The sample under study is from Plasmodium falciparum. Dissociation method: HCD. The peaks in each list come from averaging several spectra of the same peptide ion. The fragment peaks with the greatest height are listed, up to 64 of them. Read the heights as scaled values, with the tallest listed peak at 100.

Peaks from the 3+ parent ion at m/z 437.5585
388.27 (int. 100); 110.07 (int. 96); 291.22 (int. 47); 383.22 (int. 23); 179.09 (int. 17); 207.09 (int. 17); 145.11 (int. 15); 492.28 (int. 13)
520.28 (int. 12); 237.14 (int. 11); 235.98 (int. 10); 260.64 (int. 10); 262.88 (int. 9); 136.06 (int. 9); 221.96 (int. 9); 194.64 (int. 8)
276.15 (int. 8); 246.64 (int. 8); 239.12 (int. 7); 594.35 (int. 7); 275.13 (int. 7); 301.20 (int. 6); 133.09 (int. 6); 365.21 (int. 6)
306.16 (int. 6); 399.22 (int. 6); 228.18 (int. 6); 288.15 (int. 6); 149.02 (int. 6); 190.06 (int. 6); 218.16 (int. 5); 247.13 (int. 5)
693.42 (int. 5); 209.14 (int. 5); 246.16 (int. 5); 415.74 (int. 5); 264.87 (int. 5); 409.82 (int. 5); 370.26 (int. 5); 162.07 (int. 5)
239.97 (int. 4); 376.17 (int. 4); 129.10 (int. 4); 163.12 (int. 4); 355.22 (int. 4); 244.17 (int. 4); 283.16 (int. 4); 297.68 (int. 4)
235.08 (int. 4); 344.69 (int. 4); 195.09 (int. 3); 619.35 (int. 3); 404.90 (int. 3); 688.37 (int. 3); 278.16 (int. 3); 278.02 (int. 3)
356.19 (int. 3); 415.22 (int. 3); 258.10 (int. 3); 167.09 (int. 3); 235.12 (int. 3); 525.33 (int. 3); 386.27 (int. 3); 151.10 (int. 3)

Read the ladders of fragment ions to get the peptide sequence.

The precursor has m/z 437.5585 and charge 3+, which gives a neutral mass of 1309.654 Da.

The y ions, taken from the C-terminus, build up from water plus a proton (19.018):
y1 291.22: +272.20 = K(+144.10)
y2 388.27: +97.05 = P
y3 525.33: +137.06 = H
Mass difference, last y ion to MH+: 785.33 = a gap, not read here

From a start of one proton (1.007), the b ions read from the N-terminal end:
b1 246.16: +245.15 = T with the terminal +144.10
b2 383.22: +137.06 = H
b3 520.28: +137.06 = H
b4 619.35: +99.07 = V

b 619.35 plus y 525.33 differs from the neutral mass plus two protons by 166.99 = S(+79.97)

The assignment is (+144.10)-THHVS(+79.97)HPK(+144.10), and calculation gives its mass as 1309.654 Da.

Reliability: very strong
Peak identities: 110.07 is imm H; 145.11 is whole tag; 194.64 is y2(2+); 209.14 is internal HV-CO; 218.16 is a1; 235.12 is internal HP; 237.14 is internal HV; 246.16 is b1; 247.13 is internal HH-CO; 260.64 is b3(2+); 275.13 is internal HH; 291.22 is y1; 297.68 is y4-H3PO4(2+); 344.69 is b5-H3PO4(2+); 355.22 is a2; 365.21 is b2-H2O; 370.26 is y2-H2O; 383.22 is b2; 388.27 is y2; 404.90 is precursor-H3PO4(3+); 415.74 is y6-H3PO4(2+); 492.28 is a3; 520.28 is b3; 525.33 is y3; 594.35 is y4-H3PO4; 619.35 is b4; 688.37 is b5-H3PO4; 693.42 is y5-H3PO4